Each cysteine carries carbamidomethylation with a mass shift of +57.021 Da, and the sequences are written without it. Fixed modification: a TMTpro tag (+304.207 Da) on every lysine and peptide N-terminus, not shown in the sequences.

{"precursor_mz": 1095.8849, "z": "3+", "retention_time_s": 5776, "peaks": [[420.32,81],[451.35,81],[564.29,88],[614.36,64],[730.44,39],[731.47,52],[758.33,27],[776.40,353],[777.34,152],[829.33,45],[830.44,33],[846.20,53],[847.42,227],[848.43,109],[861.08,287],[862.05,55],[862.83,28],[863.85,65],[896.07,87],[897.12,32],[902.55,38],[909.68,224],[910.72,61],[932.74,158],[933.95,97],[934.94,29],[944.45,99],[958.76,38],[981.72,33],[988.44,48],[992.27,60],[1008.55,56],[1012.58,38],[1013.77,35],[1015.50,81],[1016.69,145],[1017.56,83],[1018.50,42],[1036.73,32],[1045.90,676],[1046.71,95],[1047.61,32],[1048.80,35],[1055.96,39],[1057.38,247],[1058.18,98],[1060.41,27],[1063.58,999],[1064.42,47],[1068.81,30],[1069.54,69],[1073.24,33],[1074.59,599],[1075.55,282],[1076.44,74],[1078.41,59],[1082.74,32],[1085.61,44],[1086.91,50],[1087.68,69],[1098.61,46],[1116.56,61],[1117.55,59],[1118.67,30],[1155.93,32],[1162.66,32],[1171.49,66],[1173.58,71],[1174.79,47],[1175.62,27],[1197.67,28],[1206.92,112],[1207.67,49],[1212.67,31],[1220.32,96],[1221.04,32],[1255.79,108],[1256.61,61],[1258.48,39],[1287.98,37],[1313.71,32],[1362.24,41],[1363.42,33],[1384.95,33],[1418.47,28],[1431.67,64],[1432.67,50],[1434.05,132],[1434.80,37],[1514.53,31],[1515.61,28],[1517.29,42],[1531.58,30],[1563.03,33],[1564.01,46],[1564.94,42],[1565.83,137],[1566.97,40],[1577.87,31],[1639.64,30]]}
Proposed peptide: DGSPDAPAT[Phospho]PEKEEVPFSEYK
Posterior probability: 90%
Other possibilities: none found
Mods: phosphorylation on T9; Molecular formula: C125[13C]21H225N26[15N]6O50P; Monoisotopic mass: 3284.6312 Da; Precursor mass error: +0.5 ppm; Intensity explained: 56%; Backbone bonds with an ion: 13 of 20; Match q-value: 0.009; Organism: Rattus norvegicus; Measured neutral mass: 3284.633 Da
Identified fragments: 451.35 y1 +K; 614.36 y2 +Y; 1074.59 y6; 1173.58 y7 +V; 1431.67 y9 +EE; 932.74 y10^2 +K; 1045.90 y12^2 +PE; 1220.32 y15^2 +PAT[Phospho]; 1255.79 y16^2 +A; 1434.05 y20^2; 420.32 b1 +D; 564.29 b3 +GS; 776.40 b5 +PD; 847.42 b6 +A; 944.45 b7 +P; 1015.50 b8 +A; 1206.92 y16-H3PO4^2; 758.33 b5-H2O; 1098.61 b9-H3PO4; 1057.38 b14^2 or b15-H3PO4^2; 1063.58 parent-H3PO4^3; 777.34 b5 13C; 848.43 b6 13C; 1075.55 y6 13C; 1432.67 y9 13C

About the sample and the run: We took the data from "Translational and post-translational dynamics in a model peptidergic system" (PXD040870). The sample is from Rattus norvegicus. Experimental condition: strain: Sprague Dawley; material: supraoptic nucleus (neuronal cell bodies); group: treatments mixed within TMT plex: control and 48 h water deprivation; fraction: 13. The sample was digested using trypsin. Precursors were fragmented using CID; instrument: Orbitrap Fusion Lumos. The fragment scans are low resolution (about ±0.5 m/z).